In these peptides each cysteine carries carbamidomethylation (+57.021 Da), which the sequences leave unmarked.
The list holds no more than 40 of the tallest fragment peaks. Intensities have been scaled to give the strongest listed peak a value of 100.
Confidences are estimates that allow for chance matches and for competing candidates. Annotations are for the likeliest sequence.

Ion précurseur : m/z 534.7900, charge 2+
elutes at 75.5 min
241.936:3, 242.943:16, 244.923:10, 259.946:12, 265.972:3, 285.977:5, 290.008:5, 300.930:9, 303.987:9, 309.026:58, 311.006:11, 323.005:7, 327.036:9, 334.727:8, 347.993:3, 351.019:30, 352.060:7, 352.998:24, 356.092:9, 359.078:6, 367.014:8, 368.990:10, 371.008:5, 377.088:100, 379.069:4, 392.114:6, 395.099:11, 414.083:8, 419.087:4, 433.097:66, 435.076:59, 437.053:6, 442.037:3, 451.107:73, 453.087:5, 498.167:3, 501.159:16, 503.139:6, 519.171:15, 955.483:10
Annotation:
955.483 → y8
Ranking:
  IGENFTFLK (prob. 60%)
Measured neutral mass: 1067.565 Da

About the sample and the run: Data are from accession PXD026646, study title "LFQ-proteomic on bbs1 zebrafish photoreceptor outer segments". The sample was prepared from Danio rerio. The sample: material: photoreceptor outer segments (retina); genotype: bbs1 knockout; time: adult, 5 months; extract: sucrose gradient enriched outer segments. Proteolysis was carried out with trypsin. Instrument: Q Exactive HF; fragmentation: HCD.